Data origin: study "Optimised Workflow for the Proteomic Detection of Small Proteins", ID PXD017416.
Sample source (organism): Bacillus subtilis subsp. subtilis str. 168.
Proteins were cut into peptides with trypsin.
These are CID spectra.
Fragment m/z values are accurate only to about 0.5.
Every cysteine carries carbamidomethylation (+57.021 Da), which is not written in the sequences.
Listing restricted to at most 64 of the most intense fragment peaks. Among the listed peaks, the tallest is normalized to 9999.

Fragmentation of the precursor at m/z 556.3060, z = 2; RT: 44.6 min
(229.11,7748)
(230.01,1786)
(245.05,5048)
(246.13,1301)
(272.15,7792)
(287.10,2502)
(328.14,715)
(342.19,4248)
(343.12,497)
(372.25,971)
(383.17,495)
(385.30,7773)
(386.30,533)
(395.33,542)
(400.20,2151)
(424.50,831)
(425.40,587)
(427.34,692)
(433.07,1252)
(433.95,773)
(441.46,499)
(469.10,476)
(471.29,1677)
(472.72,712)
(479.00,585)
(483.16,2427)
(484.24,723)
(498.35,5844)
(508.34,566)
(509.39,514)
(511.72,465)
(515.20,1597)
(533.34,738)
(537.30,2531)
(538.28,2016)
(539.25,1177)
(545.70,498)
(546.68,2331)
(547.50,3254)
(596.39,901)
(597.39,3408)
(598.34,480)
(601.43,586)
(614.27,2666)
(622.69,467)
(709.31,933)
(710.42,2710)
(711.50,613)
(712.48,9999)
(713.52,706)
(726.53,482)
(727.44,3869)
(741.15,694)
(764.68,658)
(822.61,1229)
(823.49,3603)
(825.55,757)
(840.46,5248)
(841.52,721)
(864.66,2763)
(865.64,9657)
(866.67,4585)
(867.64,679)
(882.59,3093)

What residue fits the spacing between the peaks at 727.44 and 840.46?
The interval measures 113.02 and matches leucine or isoleucine (L/I), residue mass 113.08.

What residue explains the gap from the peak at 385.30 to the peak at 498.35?
The residue matching the gap of 113.05 is leucine or isoleucine (L/I), residue mass 113.08.

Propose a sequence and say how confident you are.
NDGLDVLIPR (prob. 0.99)

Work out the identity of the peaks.
272.15 y2, 287.10 b3, 372.25 a4, 383.17 b4-NH3, 385.30 y3, 386.30 y3+i, 400.20 b4, 498.35 y4, 515.20 b5, 547.50 p-H2O^2, 597.39 y5, 598.34 y5+i, 614.27 b6, 709.31 b7-H2O, 710.42 b7-NH3, 711.50 b7-NH3+i, 712.48 y6, 713.52 y6+i, 727.44 b7, 825.55 y7, 840.46 b8, 841.52 b8+i, 882.59 y8